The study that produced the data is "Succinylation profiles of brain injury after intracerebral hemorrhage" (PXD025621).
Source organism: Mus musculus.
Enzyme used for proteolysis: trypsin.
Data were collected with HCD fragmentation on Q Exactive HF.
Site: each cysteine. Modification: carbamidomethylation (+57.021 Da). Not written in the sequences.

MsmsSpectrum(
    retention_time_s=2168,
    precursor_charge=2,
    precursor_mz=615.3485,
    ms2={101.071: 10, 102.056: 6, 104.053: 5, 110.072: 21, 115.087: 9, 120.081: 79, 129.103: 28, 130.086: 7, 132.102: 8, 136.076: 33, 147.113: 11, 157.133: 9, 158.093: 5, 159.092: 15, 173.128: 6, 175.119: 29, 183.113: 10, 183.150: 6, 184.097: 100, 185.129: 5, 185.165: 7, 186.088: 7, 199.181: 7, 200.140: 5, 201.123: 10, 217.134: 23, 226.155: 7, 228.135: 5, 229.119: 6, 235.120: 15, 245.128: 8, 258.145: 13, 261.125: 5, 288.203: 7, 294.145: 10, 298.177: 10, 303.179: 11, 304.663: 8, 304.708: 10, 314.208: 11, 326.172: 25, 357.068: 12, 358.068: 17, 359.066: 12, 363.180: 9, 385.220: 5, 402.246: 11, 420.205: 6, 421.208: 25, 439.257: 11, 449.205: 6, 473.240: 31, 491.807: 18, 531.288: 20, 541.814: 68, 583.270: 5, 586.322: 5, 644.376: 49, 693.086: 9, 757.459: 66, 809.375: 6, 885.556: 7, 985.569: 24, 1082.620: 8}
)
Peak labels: y1 +R at 175.119 | y2 +L at 288.203 | y3 +N at 402.246 | y4 +E at 531.288 | y5 +L at 644.376 | y6 +I at 757.459 | y7 +K(succ) at 985.569 | y8 +P at 1082.620 | y8²⁺ at 541.814 | b2 +FP at 245.128 | b3 +K(succ) at 473.240 | b4 +I at 586.322 | y1-NH3 at 158.093 | y3-NH3 at 385.220 | a2 at 217.134 | internal NL-CO at 200.140 | internal NL at 228.135 | internal PK(succ)-CO at 298.177 | internal PK(succ) at 326.172 | internal PK(succ)I at 439.257 | imm E at 102.056 | imm F at 120.081
Putative IDs:
* FPK(succ)ILENLR - 99%
Modifications: succinylation on K3
Formula: C57H92N14O16
Calculated mass: 1228.6816 Da
Cleavages seen: 8 of 8
From protein: Creatine kinase U-type, mitochondrial (Ckmt1, P30275)
Location: 342-350
Organism: Mus musculus
Observed mass: 1228.682 Da
Residues whose order the peaks leave open: none